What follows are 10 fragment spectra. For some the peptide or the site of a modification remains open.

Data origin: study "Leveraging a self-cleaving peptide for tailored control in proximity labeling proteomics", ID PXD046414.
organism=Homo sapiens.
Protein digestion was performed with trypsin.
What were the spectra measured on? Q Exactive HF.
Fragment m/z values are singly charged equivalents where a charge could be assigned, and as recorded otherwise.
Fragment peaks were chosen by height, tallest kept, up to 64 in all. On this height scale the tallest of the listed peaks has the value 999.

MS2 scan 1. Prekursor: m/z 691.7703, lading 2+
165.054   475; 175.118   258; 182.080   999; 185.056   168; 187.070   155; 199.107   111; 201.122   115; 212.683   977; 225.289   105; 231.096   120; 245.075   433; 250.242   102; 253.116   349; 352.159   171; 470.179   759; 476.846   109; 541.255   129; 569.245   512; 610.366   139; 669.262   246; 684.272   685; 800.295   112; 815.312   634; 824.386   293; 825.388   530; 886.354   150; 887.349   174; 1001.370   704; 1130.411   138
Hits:
1. NSMHVDMADEAY 0.99
Annotation: y1 at 182.080, y2 at 253.116, b4 at 470.179, b5 at 569.245, b6 at 684.272, b7 at 815.312, b8 at 886.354, b9 at 1001.370, b10 at 1130.411, b2-NH3 at 185.056, internal-AD at 187.070, internal-DE at 245.075, internal-HVD at 352.159

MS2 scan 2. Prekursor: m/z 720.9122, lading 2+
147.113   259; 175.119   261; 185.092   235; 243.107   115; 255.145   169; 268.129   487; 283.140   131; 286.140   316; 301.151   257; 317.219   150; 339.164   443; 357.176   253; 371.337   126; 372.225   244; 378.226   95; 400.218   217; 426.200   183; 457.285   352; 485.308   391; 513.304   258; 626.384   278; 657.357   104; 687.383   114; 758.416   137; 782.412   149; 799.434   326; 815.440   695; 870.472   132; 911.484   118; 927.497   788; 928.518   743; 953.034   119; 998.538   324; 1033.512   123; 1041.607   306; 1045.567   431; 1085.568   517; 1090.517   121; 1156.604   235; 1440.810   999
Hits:
1. AIQSLINLLADNR 0.65
Annotation: y1 at 175.119, y7 at 815.440, y8 at 928.518, y9 at 1041.607, b4 at 400.218, b5 at 513.304, b6 at 626.384, a4 at 372.225, a5 at 485.308, precursor at 1440.810

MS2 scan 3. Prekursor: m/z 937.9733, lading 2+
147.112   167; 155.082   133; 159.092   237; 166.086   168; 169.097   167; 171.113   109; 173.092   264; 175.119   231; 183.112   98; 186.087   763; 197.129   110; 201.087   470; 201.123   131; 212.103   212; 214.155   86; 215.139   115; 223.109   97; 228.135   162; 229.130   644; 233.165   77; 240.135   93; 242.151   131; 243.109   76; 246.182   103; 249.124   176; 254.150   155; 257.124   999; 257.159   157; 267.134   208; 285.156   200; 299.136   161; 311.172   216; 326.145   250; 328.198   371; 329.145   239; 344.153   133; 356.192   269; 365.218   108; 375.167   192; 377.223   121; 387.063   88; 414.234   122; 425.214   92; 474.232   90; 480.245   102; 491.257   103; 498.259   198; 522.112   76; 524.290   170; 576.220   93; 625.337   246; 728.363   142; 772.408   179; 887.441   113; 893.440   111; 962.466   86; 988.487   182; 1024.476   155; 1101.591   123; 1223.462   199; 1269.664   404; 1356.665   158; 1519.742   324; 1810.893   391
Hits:
1. AGGAVYSPALTDFTFMVK 0.99
Annotation: y1 at 147.112, y2 at 246.182, y3 at 377.223, y4 at 524.290, y5 at 625.337, y6 at 772.408, y7 at 887.441, y8 at 988.487, y11 at 1269.664, y12 at 1356.665, y13 at 1519.742, b3 at 186.087, b4 at 257.124, b5 at 356.192, y17-H2O++ at 893.440, a4 at 229.130, a5 at 328.198, internal-GAV at 228.135, internal-GGAV at 285.156, internal-PALTD at 498.259

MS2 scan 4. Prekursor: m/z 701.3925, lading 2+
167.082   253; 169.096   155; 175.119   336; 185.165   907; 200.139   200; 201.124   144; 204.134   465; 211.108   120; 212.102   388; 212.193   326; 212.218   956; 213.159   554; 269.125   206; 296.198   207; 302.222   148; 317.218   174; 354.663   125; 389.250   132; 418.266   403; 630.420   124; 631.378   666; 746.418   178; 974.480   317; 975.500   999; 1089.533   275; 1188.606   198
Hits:
1. PNGTSAMLLVTLGK 0.90
Annotation: y2 at 204.134, y3 at 317.218, y4 at 418.266, y6 at 630.420, b2 at 212.102, b3 at 269.125

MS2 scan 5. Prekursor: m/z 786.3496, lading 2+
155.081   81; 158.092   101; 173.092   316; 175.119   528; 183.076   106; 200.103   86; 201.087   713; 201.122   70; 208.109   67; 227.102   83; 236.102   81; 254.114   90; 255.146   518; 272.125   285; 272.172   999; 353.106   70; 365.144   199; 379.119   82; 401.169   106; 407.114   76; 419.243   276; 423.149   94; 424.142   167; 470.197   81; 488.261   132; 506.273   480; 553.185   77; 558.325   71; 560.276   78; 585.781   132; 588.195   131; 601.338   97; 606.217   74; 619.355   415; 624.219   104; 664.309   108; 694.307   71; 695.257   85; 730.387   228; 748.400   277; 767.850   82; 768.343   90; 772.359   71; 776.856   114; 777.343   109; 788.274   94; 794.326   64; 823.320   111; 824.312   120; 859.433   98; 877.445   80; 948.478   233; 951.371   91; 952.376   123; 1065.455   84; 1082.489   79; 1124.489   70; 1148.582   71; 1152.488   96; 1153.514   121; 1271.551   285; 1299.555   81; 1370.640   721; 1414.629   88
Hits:
1. AEAEAQAEELSFPR plus an aluminium ion in place of three protons (+23.958 Da), site not determined 0.90
Annotation: y1 at 175.119, y2 at 272.172, y3 at 419.243, y4 at 506.273, y5 at 619.355, y6 at 748.400, y7 at 877.445, y8 at 948.478, b2 at 201.087, b3 at 272.125, b6 at 624.219, b7 at 695.257, b8 at 824.312, y1-NH3 at 158.092, y2-NH3 at 255.146, y4-H2O at 488.261, y6-H2O at 730.387, y7-H2O at 859.433, b2-H2O at 183.076, b3-H2O at 254.114, b4-H2O at 407.114, b6-H2O at 606.217, a2 at 173.092, precursor-H2O++ at 777.343, internal-AQ at 200.103, internal-LS at 201.122, internal-E[Cation:Al]AQ at 353.106, internal-AE[Cation:Al]AQ at 424.142

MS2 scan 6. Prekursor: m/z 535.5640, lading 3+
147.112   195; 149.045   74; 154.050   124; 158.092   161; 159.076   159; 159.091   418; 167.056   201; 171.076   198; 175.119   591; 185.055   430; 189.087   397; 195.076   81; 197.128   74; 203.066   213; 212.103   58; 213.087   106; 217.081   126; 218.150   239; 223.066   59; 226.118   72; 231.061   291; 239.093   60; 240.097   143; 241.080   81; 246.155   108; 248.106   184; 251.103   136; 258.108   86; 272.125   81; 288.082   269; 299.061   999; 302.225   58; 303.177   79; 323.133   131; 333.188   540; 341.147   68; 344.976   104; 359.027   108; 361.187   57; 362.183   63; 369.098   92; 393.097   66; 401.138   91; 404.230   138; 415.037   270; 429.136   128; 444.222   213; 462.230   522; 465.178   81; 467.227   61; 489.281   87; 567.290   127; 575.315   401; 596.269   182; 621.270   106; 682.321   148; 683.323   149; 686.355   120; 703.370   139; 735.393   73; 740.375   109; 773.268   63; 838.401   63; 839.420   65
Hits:
1. SEQEFQEQLESAR with an aluminium ion in place of three protons (+23.958 Da) (unlocalised) 0.90
Annotation: y1 at 175.119, y2 at 246.155, y3 at 333.188, y4 at 462.230, y5 at 575.315, y6 at 703.370, b3 at 369.098, b6 at 773.268, y1-NH3 at 158.092, y4-H2O at 444.222

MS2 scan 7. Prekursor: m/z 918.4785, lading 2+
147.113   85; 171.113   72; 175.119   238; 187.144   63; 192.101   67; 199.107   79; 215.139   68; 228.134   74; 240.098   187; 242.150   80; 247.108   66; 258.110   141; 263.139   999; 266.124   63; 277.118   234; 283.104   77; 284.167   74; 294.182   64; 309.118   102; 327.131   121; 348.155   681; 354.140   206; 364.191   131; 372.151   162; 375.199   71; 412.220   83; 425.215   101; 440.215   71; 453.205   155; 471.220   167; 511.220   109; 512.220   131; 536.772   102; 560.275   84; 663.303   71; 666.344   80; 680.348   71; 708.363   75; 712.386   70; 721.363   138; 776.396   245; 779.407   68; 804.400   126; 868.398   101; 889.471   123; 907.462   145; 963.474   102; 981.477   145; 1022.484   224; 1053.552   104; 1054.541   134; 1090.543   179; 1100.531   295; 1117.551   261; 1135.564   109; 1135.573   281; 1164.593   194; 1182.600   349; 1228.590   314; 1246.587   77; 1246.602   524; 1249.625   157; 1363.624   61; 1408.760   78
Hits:
1. EQNVLHM[Oxidation]LHQILTPF 0.99
Annotation: y2 at 263.139, y3 at 364.191, b2 at 258.110, b3 at 372.151, b4 at 471.220, b6 at 721.363, b7 at 868.398, b8 at 981.477, b10 at 1246.602, b11++ at 680.348, b2-H2O at 240.098, b3-H2O at 354.140, b4-H2O at 453.205, b7-CH4SO at 804.400, b8-H2O at 963.474, b9-CH4SO at 1054.541, b9-H2O at 1100.531, b10-CH4SO at 1182.600, b10-H2O at 1228.590, b12-CH4SO at 1408.760

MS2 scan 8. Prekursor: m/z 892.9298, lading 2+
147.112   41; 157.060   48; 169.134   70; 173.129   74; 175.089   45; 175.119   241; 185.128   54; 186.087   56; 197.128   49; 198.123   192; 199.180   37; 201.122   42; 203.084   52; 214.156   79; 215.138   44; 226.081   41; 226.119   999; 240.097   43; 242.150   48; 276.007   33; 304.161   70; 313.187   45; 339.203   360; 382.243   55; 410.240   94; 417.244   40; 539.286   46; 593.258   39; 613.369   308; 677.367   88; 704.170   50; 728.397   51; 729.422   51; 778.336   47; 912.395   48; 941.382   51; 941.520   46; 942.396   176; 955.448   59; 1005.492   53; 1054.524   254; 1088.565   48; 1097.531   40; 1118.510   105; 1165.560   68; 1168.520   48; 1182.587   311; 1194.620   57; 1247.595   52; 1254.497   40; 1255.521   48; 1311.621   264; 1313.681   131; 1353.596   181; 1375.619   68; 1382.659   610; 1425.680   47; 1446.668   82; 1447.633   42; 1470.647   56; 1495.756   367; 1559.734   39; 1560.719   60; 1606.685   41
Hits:
1. PQLAEQYYDM[Oxidation]LIER 0.99
Annotation: y1 at 175.119, y2 at 304.161, y3 at 417.244, y5 at 677.367, y7 at 955.448, y8 at 1118.510, y10 at 1375.619, y11 at 1446.668, y12 at 1559.734, b2 at 226.119, b3 at 339.203, b4 at 410.240, b5 at 539.286, b10 at 1255.521, y5-CH4SO at 613.369, y6-CH4SO at 728.397, y8-CH4SO at 1054.524, y10-CH4SO at 1311.621, y11-CH4SO at 1382.659, a2 at 198.123, a4 at 382.243, internal-QLA at 313.187

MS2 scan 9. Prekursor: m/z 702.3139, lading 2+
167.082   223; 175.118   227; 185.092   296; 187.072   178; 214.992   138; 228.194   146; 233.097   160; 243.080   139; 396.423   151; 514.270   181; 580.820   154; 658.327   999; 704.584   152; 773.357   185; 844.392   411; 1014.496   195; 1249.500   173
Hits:
1. EMEGLADSGPGGAGR 0.90
Annotation: y1 at 175.118, y6 at 514.270, y8 at 658.327, y9 at 773.357, y10 at 844.392, y12 at 1014.496, b2-H2O at 243.080, a2 at 233.097, internal-EG at 187.072

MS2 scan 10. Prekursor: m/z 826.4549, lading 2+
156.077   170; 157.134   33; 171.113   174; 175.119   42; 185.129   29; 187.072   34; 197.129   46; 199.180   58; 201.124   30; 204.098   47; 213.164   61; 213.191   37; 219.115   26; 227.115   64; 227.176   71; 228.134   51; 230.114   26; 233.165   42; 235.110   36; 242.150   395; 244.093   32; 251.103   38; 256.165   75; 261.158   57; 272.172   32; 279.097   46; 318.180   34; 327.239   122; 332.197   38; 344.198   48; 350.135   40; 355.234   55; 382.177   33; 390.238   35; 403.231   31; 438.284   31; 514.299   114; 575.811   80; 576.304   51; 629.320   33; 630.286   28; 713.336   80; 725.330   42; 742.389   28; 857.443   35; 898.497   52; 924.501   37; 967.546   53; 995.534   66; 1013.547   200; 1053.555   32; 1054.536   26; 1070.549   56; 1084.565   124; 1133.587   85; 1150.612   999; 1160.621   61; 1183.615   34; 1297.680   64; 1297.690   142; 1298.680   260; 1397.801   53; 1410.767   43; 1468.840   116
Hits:
1. VAALFPALRPGGFQAH 0.99
Annotation: y1 at 156.077, y2 at 227.115, y7 at 713.336, y10 at 1053.555, y11 at 1150.612, y11++ at 575.811, y12 at 1297.680, y13 at 1410.767, b2 at 171.113, b3 at 242.150, b4 at 355.234, y11-NH3 at 1133.587, a4 at 327.239, internal-AL-CO at 157.134, internal-AL at 185.129, internal-LF-CO at 233.165, internal-AAL at 256.165, internal-LF at 261.158, internal-ALF at 332.197, internal-AALF at 403.231, internal-PALR at 438.284